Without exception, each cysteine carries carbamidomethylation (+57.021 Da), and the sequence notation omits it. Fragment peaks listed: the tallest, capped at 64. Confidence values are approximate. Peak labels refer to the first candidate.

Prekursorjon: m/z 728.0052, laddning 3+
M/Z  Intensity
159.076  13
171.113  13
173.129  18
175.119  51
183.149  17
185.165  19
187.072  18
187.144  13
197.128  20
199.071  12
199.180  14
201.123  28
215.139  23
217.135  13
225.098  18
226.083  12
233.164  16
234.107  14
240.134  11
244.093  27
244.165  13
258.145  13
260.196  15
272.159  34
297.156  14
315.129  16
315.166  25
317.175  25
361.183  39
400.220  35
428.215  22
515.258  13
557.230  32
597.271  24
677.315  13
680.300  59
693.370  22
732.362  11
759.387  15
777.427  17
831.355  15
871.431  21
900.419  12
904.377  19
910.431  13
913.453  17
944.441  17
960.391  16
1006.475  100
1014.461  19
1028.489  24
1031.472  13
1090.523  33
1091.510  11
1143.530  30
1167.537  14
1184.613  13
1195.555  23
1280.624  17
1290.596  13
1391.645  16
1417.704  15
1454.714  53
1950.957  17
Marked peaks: 234.107: y2; 557.230: y5; 900.419: y8; 1028.489: y9; 1143.530: y10; 1290.596: y11; 1391.645: y12; 910.431: b17++
Peptide call: VGN[+0.9840]GLGEYTFDKETLHGESQ (confidence 75%) or VGNGLGEYTFDKETLHGESQ with an M+1 precursor (confidence 5%)
A deamidated peptide is hard to tell from a heavier isotope of the unmodified one.

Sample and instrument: The analysed material came from Schistosoma mansoni. The sample: material: male head; time: adult, 45 days after mouse infection; sex: male. The proteins were cleaved with trypsin.